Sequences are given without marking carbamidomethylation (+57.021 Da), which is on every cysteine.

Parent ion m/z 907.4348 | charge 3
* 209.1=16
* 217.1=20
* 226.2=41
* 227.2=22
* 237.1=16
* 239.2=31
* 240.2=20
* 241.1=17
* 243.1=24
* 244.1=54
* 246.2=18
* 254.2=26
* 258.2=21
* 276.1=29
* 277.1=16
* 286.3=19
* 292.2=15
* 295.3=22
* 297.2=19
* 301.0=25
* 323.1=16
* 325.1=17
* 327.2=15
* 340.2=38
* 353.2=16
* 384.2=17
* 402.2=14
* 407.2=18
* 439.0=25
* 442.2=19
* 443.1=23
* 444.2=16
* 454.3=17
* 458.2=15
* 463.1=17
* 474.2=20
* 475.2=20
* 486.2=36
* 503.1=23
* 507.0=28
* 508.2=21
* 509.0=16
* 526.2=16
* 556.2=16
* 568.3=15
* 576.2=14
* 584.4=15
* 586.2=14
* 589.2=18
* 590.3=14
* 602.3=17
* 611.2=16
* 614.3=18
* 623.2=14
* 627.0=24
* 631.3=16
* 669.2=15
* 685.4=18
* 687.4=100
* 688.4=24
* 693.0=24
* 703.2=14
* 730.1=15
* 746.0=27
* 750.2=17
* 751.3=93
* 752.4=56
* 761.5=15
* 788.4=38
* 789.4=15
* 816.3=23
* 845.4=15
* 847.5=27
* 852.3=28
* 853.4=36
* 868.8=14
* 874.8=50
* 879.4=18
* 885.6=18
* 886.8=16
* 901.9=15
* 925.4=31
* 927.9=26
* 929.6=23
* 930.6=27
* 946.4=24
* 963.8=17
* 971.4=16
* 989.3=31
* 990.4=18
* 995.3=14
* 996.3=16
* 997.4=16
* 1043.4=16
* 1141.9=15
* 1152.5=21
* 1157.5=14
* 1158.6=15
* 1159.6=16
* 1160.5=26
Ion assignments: 246.2 y2, 507.0 y5, 751.3 y7, 852.3 y8, 989.3 y9, 1152.5 y10, 750.2 y13^2+, 874.8 y23^3+, 325.1 b4, 439.0 b5, 602.3 b6, 845.4 b8, 946.4 b9, 693.0 b12^2+, 226.2 a3, 254.2 b3 or y5^2+, 752.4 y7 iso1, 990.4 y9 iso1
Top hit: VPGANYQDTFQYLAYHTPFGGM(ox)VK - 0.99
PTMs: oxidation on M22; Monoisotopic mass: 2719.2741 Da; Intensity explained: 24%; Protein match: Polyketide biosynthesis 3-hydroxy-3-methylglutaryl-ACP synthase PksG (pksG, P40830); Taxon: Bacillus subtilis; Residues the ladder does not order: P2-A4, Q7-D8, F10-Q11, L13-A14, P18-F19, G20-M22, V23-K24

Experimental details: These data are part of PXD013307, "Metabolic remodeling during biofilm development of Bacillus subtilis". Sampled organism(s): Bacillus subtilis subsp. subtilis NCIB 3610 = ATCC 6051 = DSM 10. Sample details: strain: NCIB 3610; material: pellicle biofilm cells; time: 28 h. Digestion enzyme: trypsin. Acquired with HCD fragmentation. Low-resolution MS/MS; allow 0.5 m/z on fragment masses.